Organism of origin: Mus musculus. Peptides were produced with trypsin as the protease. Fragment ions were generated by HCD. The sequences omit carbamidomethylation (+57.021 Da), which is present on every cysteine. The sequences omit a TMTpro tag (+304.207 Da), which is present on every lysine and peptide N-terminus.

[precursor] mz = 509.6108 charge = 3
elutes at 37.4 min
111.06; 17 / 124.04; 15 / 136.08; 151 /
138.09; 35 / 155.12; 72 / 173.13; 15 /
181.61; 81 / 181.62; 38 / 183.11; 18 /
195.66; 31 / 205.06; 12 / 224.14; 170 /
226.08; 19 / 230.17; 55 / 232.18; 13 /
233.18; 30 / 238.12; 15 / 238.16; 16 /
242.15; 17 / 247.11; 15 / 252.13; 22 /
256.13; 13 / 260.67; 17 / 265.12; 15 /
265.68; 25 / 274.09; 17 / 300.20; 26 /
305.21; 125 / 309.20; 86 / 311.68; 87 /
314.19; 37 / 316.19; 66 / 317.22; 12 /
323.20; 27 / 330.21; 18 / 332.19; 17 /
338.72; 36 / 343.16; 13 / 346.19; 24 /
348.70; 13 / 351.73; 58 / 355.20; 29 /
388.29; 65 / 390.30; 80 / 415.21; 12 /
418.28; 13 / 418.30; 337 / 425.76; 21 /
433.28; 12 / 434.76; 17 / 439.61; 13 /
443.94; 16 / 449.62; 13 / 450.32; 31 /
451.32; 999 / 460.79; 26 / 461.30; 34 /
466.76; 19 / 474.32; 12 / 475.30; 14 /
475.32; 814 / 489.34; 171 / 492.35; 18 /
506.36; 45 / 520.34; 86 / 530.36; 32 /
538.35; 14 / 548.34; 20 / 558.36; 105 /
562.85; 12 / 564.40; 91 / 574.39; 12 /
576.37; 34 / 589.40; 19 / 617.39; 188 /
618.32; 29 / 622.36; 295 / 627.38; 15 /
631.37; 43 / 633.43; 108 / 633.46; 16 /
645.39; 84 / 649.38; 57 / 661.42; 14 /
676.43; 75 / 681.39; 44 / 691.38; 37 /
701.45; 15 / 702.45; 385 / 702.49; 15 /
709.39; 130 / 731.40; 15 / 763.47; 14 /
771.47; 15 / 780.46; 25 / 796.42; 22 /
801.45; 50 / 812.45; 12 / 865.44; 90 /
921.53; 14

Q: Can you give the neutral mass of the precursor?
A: That works out to 1525.811 Da: (m/z − 1.00728) × 3.

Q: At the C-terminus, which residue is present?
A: Lysine, written K.

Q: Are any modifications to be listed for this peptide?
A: Yes. What should be reported: oxidation on M3 and phosphorylation on S6.

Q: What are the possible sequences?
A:
1. IGM[+15.9949]SSS[+79.9663]IK 99%

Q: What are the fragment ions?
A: y1+ at 451.32, y2+ at 564.40, y3+ at 731.40, b1+ at 418.30, b2+ at 475.32, b3+ at 622.36, b4+ at 709.39, b5+ at 796.42, y3-H3PO4+ at 633.43, y3-H3PO4++ at 317.22, b3-CH4SO+ at 558.36, b4-CH4SO+ at 645.39, b4-H2O+ at 691.38, b6-H3PO4+ at 865.44, a1+ at 390.30, a4+ at 681.39, int. GM[+15.9949] at 205.06, cleaved tag at 305.21

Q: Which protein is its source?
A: Solute carrier organic anion transporter family member 1C1 (Slco1c1, Q9ERB5), residues 685 to 692.

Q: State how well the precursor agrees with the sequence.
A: Theory gives m/z 509.6097; the error is then +2.2 ppm.

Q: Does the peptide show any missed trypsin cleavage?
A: No missed sites.